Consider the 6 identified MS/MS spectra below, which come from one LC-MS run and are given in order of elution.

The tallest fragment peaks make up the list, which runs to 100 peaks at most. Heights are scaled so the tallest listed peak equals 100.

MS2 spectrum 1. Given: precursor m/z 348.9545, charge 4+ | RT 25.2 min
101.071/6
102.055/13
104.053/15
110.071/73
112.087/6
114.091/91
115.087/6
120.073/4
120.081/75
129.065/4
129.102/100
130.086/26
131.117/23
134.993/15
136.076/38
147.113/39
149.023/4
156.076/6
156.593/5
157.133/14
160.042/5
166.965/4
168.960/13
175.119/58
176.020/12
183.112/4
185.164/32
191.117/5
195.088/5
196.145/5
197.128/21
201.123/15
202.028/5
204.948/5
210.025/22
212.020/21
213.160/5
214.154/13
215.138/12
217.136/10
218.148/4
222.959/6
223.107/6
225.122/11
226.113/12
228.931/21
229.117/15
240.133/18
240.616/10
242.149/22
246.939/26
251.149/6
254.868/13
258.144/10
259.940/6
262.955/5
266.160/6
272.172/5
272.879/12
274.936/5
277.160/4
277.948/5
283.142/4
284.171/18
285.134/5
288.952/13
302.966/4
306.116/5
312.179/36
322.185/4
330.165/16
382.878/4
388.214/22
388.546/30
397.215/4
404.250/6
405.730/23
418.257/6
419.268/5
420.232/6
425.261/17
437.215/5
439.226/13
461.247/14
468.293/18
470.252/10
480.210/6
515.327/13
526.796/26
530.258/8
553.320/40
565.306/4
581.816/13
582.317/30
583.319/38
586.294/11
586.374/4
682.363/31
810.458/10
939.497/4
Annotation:
175.119,y1+ +R
312.179,y2+ +H
156.593,y2++
425.261,y3+ +I
553.320,y5+ +GA
277.160,y5++
682.363,y6+ +E
810.458,y7+ +K
405.730,y7++
939.497,y8+ +E
470.252,y8++
526.796,y9++ +I
213.160,b2+ +VL
397.215,y7-NH3++
461.247,y8-H2O++
581.816,y10-H2O++
582.317,y10-NH3++
185.164,a2+
242.149,int GAI
322.185,int AIH
101.071,Q immonium
102.055,E immonium
110.071,H immonium
112.087,R-NH3 immonium
Interpretation: VLQIEKEGAIHR
Confidence: confident
Competing matches: n/a
PTMs: none
Formula: C61H105N19O18
Observed mass: 1391.789 Da

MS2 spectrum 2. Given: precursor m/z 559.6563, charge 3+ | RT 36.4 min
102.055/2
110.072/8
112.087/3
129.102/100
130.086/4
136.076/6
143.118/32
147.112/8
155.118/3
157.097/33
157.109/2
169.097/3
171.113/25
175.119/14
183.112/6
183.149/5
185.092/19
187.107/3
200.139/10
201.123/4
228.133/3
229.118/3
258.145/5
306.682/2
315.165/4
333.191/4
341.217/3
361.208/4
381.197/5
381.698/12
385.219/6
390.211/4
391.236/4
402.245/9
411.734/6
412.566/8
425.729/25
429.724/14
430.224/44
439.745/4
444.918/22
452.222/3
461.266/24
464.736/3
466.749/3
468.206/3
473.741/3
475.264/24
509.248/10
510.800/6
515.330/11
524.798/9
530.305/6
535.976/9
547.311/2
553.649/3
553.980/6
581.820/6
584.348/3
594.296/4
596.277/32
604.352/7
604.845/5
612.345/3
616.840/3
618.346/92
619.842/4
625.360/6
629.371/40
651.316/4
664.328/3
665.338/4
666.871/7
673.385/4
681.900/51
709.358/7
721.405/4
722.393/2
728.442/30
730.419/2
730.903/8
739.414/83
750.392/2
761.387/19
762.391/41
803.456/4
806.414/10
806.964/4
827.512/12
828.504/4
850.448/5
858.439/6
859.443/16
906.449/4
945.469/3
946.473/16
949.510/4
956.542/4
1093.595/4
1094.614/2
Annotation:
175.119,y1+ +R
402.245,y3+ +NL
515.330,y4+ +I
629.371,y5+ +N
728.442,y6+ +V
827.512,y7+ +V
956.542,y8+ +E
547.311,y9++ +H
625.360,y10++ +R
681.900,y11++ +I
739.414,y12++ +D
803.456,y13++ +K
535.976,y13+++
200.139,b2+ +AK
315.165,b3+ +D
584.348,b5+ +IR
721.405,b6+ +H
361.208,b6++
850.448,b7+ +E
425.729,b7++
949.510,b8+ +V
475.264,b8++
524.798,b9++ +V
581.820,b10++ +N
157.109,y1-H2O+
385.219,y3-NH3+
612.345,y5-NH3+
616.840,y10-NH3++
673.385,y11-NH3++
730.903,y12-NH3++
183.112,b2-NH3+
466.749,b8-NH3++
553.649,p-H2O+++
553.980,p-NH3+++
341.217,int INL
102.055,E immonium
110.072,H immonium
112.087,R-NH3 immonium
Interpretation: AKDIRHEVVNINLR
Confidence: confident
Competing matches: n/a
PTMs: none
Formula: C72H125N25O21
From protein: Glutathione S-transferase omega-2 (GSTO2, Q9H4Y5)
Observed mass: 1675.947 Da

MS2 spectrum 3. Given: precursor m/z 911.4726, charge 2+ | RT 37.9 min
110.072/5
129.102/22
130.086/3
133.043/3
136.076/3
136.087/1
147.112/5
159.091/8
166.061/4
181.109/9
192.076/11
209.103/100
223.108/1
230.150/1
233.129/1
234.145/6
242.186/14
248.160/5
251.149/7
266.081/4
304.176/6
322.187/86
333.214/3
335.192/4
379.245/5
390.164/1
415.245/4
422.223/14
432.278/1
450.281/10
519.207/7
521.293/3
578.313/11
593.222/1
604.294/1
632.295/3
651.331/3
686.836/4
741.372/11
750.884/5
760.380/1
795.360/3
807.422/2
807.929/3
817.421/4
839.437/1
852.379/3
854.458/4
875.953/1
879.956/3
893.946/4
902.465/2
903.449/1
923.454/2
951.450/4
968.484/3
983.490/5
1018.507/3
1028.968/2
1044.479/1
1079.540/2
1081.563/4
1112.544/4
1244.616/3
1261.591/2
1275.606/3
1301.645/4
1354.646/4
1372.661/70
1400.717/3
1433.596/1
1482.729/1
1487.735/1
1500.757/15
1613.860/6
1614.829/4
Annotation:
147.112,y1+ +K
248.160,y2+ +T
335.192,y3+ +S
422.223,y4+ +S
521.293,y5+ +V
578.313,y6+ +G
741.372,y7+ +Y
854.458,y8+ +I
983.490,y9+ +E
1112.544,y10+ +E
1275.606,y11+ +Y
1372.661,y12+ +P
686.836,y12++
1500.757,y13+ +K
750.884,y13++
807.422,y14++ +L
875.953,y15++ +H
209.103,b2+ +AH
322.187,b3+ +L
450.281,b4+ +K
839.437,b7+ +PYE
968.484,b8+ +E
1081.563,b9+ +I
1244.616,b10+ +Y
1301.645,b11+ +G
651.331,b11++
1400.717,b12+ +V
1487.735,b13+ +S
129.102,y1-H2O+
130.086,y1-NH3+
230.150,y2-H2O+
1354.646,y12-H2O+
1482.729,y13-H2O+
304.176,b3-H2O+
951.450,b8-NH3+
181.109,a2+
902.465,p-H2O++
242.186,int LK
251.149,int HL
379.245,int HLK
390.164,int PYE
519.207,int PYEE
632.295,int PYEEI
110.072,H immonium
136.076,Y immonium
807.929,y14++ M+1
Interpretation: AHLKPYEEIYGVSSTK
Confidence: confident
Competing matches: n/a
PTMs: none
Formula: C83H128N20O26
From protein: Sperm-associated microtubule inner protein 5 (SPMIP5, Q8WW14)
Observed mass: 1820.931 Da

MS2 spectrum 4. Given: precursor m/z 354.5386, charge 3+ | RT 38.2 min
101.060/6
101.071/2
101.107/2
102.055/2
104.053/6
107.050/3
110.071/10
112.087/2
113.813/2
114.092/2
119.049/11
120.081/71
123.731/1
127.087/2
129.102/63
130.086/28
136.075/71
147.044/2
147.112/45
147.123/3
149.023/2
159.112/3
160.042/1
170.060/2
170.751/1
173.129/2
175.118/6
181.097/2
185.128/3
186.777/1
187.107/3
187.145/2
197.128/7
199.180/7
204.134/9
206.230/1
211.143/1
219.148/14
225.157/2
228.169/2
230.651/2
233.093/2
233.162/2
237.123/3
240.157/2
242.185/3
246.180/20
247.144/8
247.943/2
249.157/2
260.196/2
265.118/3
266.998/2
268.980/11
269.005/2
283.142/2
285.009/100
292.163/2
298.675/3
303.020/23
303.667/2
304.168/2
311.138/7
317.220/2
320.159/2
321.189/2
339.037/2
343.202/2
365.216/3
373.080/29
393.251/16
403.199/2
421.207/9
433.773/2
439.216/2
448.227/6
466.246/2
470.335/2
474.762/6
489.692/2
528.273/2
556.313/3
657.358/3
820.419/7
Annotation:
147.112,y1+ +K
246.180,y2+ +V
393.251,y3+ +F
197.128,y3++
556.313,y4+ +Y
657.358,y5+ +T
820.419,y6+ +Y
474.762,y7++ +K
242.185,b2+ +IK
129.102,y1-H2O+
130.086,y1-NH3+
228.169,y2-H2O+
466.246,y7-NH3++
225.157,b2-NH3+
101.107,K immonium
120.081,F immonium
136.075,Y immonium
Interpretation: IKYTYFVK
Confidence: confident
Competing matches: n/a
PTMs: none
Formula: C54H80N10O12
From protein: A disintegrin and metalloproteinase with thrombospondin motifs 1 (ADAMTS1, Q9UHI8)
Observed mass: 1060.594 Da

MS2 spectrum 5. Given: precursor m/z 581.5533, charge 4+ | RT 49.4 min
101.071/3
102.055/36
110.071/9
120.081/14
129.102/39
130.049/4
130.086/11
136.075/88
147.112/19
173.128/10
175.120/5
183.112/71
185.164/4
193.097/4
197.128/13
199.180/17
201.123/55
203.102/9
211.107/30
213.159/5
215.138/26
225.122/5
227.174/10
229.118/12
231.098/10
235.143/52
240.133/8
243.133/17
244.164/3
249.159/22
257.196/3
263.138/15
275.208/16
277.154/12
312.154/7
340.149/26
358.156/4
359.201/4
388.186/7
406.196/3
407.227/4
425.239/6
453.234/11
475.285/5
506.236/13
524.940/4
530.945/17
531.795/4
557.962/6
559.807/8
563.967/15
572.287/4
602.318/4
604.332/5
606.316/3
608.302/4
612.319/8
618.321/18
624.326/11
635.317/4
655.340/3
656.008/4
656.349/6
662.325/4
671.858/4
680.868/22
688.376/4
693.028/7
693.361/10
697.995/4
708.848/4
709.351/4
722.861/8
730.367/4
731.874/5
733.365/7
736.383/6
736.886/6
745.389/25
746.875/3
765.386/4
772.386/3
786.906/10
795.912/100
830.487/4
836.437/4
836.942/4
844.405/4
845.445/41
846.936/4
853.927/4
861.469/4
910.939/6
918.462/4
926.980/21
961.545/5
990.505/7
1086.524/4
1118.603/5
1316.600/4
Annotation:
147.112,y1+ +K
275.208,y2+ +K
475.285,y4+ +AE
604.332,y5+ +E
861.469,y7+ +KE
990.505,y8+ +E
1118.603,y9+ +K
559.807,y9++
624.326,y10++ +E
680.868,y11++ +I
745.389,y12++ +E
845.445,y14++ +VT
563.967,y14+++
926.980,y15++ +Y
618.321,y15+++
656.008,y16+++ +L
229.118,b2+ +EV
358.156,b3+ +E
731.874,b12++
795.912,b13++ +K
530.945,b13+++
129.102,y1-H2O+
130.086,y1-NH3+
257.196,y2-H2O+
671.858,y11-H2O++
736.383,y12-H2O++
836.437,y14-H2O++
836.942,y14-NH3++
918.462,y15-NH3++
211.107,b2-H2O+
340.149,b3-H2O+
453.234,b4-H2O+
722.861,b12-H2O++
786.906,b13-H2O++
102.055,a1+
201.123,a2+
203.102,int TE-CO
215.138,int EL-CO
225.122,int EL-H2O
231.098,int TE
235.143,int YV-CO
243.133,int EL
249.159,int LY-CO
263.138,int YV
277.154,int LY
388.186,int ELY-H2O
406.196,int ELY
136.075,Y immonium
736.886,y12-H2O++ M+1
Interpretation: EVELYVTEIEKEKEEAEKK
Confidence: confident
Competing matches: n/a
PTMs: none
Formula: C102H167N23O38
From protein: Proteasome subunit alpha-type 8 (PSMA8, Q8TAA3)
Observed mass: 2322.184 Da

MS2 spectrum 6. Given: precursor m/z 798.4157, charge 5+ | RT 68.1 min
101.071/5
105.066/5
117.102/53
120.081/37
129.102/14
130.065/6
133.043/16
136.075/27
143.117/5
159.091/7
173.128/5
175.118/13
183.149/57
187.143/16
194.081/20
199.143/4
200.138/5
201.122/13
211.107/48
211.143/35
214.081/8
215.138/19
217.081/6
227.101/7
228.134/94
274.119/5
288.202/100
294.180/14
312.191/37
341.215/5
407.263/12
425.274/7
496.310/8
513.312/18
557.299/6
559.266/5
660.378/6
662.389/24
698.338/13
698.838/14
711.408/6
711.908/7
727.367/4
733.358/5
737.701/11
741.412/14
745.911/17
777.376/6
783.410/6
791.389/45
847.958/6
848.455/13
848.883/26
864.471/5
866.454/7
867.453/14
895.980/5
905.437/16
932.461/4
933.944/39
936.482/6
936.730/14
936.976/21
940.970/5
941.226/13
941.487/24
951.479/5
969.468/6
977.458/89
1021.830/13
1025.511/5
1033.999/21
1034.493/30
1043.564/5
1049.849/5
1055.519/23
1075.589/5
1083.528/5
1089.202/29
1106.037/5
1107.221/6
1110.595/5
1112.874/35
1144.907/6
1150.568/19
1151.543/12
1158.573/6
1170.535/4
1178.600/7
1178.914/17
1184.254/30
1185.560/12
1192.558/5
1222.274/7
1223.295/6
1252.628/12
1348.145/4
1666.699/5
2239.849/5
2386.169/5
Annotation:
175.118,y1+ +R
288.202,y2+ +L
698.338,y12++
791.389,y13++ +W
848.883,y14++ +D
905.437,y15++ +L
933.944,y16++ +G
977.458,y17++ +S
1033.999,y18++ +L
727.367,y19+++ +L
1021.830,y27+++
1055.519,y28+++ +T
1089.202,y29+++ +T
1112.874,y30+++ +A
1150.568,y31+++ +L
1184.254,y32+++ +T
228.134,b2+ +VQ
1034.493,y9-NH3+
211.107,b2-NH3+
895.980,b17-H2O++
200.138,a2+
173.128,int TV-CO
183.149,int PL-CO
187.143,int LT-CO
201.122,int TV
211.143,int PL
215.138,int LT
274.119,int C[Carbamidomethyl]L
294.180,int PLT-H2O
312.191,int PLT
425.274,int PLTL
496.310,int PLTLA
101.071,Q immonium
133.043,C(cam) immonium
159.091,W immonium
698.838,y12++ M+1
Interpretation: VQPLTLATTNVRPGTVC[Carbamidomethyl]LLSGLDWSQENSGRHPDLR
Confidence: probable
Competing matches: n/a
PTMs: carbamidomethylation on C17
Formula: C171H279N53O55S
From protein: Probable inactive serine protease 37 (PRSS37, A4D1T9)
Observed mass: 3987.042 Da

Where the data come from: The biological material was derived from Homo sapiens. Recorded for this sample: material: ejaculated spermatozoa. Protease used: trypsin. The spectra were recorded with HCD fragmentation.